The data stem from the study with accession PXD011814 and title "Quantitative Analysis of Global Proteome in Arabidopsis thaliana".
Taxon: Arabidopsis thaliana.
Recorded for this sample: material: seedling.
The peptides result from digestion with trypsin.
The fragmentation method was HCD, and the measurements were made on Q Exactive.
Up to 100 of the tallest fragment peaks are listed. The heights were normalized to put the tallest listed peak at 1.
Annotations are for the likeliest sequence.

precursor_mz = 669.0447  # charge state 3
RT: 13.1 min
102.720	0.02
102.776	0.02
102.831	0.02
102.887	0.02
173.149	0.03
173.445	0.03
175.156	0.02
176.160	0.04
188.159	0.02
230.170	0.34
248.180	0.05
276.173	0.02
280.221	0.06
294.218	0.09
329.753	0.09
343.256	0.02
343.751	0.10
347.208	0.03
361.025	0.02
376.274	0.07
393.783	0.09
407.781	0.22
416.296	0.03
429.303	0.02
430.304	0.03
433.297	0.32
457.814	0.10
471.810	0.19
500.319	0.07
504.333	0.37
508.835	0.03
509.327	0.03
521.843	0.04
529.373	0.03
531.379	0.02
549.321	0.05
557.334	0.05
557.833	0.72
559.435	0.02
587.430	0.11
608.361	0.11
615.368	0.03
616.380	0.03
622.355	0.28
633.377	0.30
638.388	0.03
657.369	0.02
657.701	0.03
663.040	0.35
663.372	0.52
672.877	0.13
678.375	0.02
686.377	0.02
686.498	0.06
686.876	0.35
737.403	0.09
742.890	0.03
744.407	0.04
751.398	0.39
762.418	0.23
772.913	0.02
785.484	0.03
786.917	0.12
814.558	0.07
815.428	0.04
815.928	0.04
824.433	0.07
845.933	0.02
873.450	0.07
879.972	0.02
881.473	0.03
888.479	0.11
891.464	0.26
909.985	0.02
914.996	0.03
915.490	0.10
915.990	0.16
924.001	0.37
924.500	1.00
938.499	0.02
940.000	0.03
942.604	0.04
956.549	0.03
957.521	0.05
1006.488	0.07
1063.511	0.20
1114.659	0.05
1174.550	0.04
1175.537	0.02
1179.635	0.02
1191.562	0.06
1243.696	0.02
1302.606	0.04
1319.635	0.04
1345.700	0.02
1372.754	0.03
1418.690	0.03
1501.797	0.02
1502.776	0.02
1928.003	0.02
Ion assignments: y(1) at 376.274; y(2) at 433.297; y(3) at 504.333; y(4) at 633.377; y(5) at 762.418; y(6) at 891.464; y(7) at 1006.488; y(8) at 1063.511; y(9) at 1191.562; y(10) at 1319.635; y(11) at 1418.690; b(1) at 587.430; b(1)++ at 294.218; b(2) at 686.498; b(2)++ at 343.751; b(3) at 814.558; b(3)++ at 407.781; b(4) at 942.604; b(4)++ at 471.810; b(5)++ at 500.319; b(6) at 1114.659; b(6)++ at 557.833; b(7) at 1243.696; b(7)++ at 622.355; b(8) at 1372.754; b(8)++ at 686.876; b(9) at 1501.797; b(9)++ at 751.398; b(10)++ at 786.917; b(11)++ at 815.428; y(4)-H2O at 615.368; y(5)-H2O at 744.407; y(6)-H2O at 873.450; y(9)-NH3 at 1174.550; y(10)-NH3 at 1302.606; b(6)-NH3++ at 549.321; b(9)-NH3++ at 742.890; a(1) at 559.435; parent-H2O+++ at 663.040; parent-NH3+++ at 663.372; tag ion at 230.170; b(11)++ 13C at 815.928
Sequence: [+229.1629]-K[+229.1629]VQQGDEEEAGK[+229.1629] (99%)
Elemental formula: C77[13C]12H148N19[15N]3O29
Monoisotopic mass: 2004.1096 Da
Bonds covered: 11 of 11
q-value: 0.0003
From protein: Probable sugar phosphate/phosphate translocator At4g32390 (At4g32390, Q9SUV2)
Measured neutral mass: 2004.112 Da
Stretches of unproven order: none